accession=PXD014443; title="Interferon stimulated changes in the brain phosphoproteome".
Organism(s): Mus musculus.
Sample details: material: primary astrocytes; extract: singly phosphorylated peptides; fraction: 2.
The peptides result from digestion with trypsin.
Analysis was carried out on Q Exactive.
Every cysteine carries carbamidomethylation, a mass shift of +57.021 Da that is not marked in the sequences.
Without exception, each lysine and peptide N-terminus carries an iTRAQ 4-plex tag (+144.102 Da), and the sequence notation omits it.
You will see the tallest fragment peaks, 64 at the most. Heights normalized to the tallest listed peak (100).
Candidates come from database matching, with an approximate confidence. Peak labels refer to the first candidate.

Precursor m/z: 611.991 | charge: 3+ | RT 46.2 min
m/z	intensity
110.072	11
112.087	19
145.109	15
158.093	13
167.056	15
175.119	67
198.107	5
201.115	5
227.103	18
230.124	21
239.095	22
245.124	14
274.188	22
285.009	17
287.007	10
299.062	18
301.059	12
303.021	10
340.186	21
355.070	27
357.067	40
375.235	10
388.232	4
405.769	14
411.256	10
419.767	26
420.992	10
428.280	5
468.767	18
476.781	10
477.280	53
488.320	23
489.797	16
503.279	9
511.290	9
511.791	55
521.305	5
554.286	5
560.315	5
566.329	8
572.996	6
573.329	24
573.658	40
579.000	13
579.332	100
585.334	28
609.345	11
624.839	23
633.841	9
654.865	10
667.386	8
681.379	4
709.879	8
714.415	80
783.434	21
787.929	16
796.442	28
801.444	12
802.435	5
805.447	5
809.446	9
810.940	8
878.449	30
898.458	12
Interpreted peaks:
imm. H	110.072
imm. R-NH3	112.087
intact tag	145.109
y1-NH3	158.093
y1	175.119
PE internal	227.103
y2-NH3	245.124
PEI internal	340.186
y3	375.235
KD internal	388.232
b2-H2O	411.256
b4++	419.767
b5-NH3++	468.767
b5++	477.280
y4	488.320
b6-H3PO4++	511.791
b7-H3PO4++	560.315
b3	566.329
precursor-H3PO4+++	579.332
b8-H3PO4++	624.839
b9-H3PO4++	681.379
y6	714.415
y7-H3PO4	783.434
y8-H3PO4	898.458
Top hit: RQHKDS[Phospho]PEILSR [99%]
Molecular formula: C69[13C]6H129N24[15N]2O25P | Calculated mass: 1832.9502 Da | Intensity explained: 52% | Bond coverage: 7 of 11 | Organism: Mus musculus | Measured neutral mass: 1832.951 Da | Order not fixed by the main ion series: R1-H3, P7-E8, L10-S11